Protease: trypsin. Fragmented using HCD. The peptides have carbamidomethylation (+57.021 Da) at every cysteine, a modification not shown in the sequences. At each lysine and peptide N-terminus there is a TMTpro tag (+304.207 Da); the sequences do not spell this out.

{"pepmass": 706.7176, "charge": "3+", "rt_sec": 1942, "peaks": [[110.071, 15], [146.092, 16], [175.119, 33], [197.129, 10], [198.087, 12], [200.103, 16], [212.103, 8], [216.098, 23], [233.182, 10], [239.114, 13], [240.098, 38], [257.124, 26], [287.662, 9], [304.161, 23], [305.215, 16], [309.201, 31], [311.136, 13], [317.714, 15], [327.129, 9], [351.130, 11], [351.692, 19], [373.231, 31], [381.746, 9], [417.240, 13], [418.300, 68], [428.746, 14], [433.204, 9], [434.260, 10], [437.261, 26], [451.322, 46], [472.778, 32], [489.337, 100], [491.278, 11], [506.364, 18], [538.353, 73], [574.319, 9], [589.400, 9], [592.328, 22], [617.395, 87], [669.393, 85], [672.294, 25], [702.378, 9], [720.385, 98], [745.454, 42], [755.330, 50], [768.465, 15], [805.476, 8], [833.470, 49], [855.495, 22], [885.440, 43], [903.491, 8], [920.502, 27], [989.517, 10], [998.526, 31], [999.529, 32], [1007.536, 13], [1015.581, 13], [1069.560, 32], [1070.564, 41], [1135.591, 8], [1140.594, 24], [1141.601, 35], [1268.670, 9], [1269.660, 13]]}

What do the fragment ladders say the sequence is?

With m/z 706.7176 and charge 3+, the precursor has a neutral mass of 2117.131 Da.

The y-ion series, read from the C-terminus, with a start of 19.018 (water plus a proton):
y1 451.322: +432.304 = K(+304.21)
y2 538.353: +87.031 = S
y3 669.393: +131.040 = M
y4 768.465: +99.072 = V
y5 855.495: +87.030 = S
Intact peptide (MH+) less the final y ion: 1262.64 = a gap (residues unknown)

Reading from the N-terminal end, the b series starts at a proton (1.007):
b1 434.260: +433.253 = E with the terminal +304.21
b2 491.278: +57.018 = G
b3 592.328: +101.050 = T
b4 720.385: +128.057 = Q
b5 833.470: +113.085 = L/I
b6 920.502: +87.032 = S
b7 1007.536: +87.034 = S
b8 1135.591: +128.055 = Q

The complement of y 855.495 lies 128.06 from b 1135.591: Q

Match = EGTQLSSQQSVMSK, mass (calc.) = 2117.128 Da. The mass differences alone cannot distinguish L from I.

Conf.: high, 99%
Labelled peaks: 305.22 [intact tag] | 434.26 [b_1] | 451.32 [y_1] | 491.28 [b_2] | 538.35 [y_2] | 574.32 [b_3-18] | 592.33 [b_3] | 669.39 [y_3] | 702.38 [b_4-18] | 720.39 [b_4] | 768.47 [y_4] | 805.48 [a_5] | 833.47 [b_5] | 855.50 [y_5] | 920.50 [b_6] | 989.52 [b_7-18] | 1007.54 [b_7] | 1135.59 [b_8]